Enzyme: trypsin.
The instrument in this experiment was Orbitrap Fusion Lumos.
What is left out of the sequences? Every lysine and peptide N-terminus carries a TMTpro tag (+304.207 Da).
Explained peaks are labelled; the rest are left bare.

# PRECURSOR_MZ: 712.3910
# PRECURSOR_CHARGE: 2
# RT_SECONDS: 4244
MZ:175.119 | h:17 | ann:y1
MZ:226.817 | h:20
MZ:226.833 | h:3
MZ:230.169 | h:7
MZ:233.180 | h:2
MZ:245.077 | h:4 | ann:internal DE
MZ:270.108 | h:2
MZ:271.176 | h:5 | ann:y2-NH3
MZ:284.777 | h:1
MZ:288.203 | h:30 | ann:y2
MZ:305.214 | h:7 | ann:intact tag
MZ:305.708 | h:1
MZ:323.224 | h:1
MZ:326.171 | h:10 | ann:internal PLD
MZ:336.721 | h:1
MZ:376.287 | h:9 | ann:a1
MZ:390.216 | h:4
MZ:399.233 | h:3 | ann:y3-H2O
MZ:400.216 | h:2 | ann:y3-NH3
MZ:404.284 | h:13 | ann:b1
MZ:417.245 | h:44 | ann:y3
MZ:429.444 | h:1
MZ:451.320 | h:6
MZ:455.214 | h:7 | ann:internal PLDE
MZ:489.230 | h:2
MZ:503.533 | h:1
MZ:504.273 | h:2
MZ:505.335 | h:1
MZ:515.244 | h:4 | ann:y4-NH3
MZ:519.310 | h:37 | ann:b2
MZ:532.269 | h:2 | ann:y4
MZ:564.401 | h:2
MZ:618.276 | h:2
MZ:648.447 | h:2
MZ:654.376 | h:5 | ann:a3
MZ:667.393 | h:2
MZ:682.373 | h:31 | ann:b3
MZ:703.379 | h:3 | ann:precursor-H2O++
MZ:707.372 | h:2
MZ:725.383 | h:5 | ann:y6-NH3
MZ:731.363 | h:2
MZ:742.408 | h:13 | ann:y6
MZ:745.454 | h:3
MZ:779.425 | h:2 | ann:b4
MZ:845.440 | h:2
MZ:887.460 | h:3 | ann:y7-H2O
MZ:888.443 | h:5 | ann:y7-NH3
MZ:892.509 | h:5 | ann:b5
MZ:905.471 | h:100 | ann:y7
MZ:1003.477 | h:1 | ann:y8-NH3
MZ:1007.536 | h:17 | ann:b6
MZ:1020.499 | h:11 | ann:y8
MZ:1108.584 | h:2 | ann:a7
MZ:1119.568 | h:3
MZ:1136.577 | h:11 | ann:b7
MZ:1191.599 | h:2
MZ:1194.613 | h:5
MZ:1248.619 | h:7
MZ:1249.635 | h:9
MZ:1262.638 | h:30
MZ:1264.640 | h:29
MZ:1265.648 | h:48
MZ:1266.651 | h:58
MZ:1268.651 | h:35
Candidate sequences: {"VDYPLDELR": 0.99}
Molecular formula: C58[13C]7H103N13[15N]2O20; Backbone bonds with an ion: 8 of 8; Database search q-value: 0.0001; Residues whose order the peaks leave open: none